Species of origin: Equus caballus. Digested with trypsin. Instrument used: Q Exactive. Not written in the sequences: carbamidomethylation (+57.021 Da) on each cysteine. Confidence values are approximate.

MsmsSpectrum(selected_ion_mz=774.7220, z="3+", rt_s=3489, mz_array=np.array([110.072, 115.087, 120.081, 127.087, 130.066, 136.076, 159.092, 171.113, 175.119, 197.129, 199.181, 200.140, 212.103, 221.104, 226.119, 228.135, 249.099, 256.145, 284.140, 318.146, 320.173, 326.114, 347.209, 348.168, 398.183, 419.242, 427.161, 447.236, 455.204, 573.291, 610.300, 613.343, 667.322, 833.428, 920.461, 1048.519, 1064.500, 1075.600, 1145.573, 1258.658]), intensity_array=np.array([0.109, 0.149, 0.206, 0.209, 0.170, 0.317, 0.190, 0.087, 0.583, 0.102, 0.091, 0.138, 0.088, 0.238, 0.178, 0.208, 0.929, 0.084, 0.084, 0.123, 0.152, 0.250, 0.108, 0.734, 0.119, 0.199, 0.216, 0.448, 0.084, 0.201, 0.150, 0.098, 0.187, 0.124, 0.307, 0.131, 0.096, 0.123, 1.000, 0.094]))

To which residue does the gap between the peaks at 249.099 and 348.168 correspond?
gap=99.069; residue=valine (V); residue mass=99.068

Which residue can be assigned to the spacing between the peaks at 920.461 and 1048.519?
They sit 128.058 apart, and that matches glutamine (Q) (residue mass 128.059).

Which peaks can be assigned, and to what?
175.12 is y1 +R; 613.34 is y5; 833.43 is y7 +GY; 920.46 is y8 +S; 1048.52 is y9 +Q; 1145.57 is y10 +P; 573.29 is y10 2+; 1258.66 is y11 +L; 249.10 is b2 +[-17.0265]-QH; 348.17 is b3 +V; 447.24 is b4 +V; 610.30 is b5 +Y; 667.32 is b6 +G; 1064.50 is b9 +PWN; 221.10 is a2; 320.17 is a3; 419.24 is a4; 200.14 is internal-NL-CO; 226.12 is internal-PQ; 228.14 is internal-NL; 256.15 is internal-PW-CO; 284.14 is internal-PW; 318.15 is internal-YGP; 398.18 is internal-PWN; 455.20 is internal-GPWN; 110.07 is imm H; 136.08 is imm Y; 159.09 is imm W

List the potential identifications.
[-17.0265]-QHVVYGPWNLPQSGYSHLTR
Estimated confidence: high, 99%

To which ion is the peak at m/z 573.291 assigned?
The peak at m/z 573.291 is the ion y10 2+, which here means the last 10 residues (PQSGYSHLTR), charge 2+.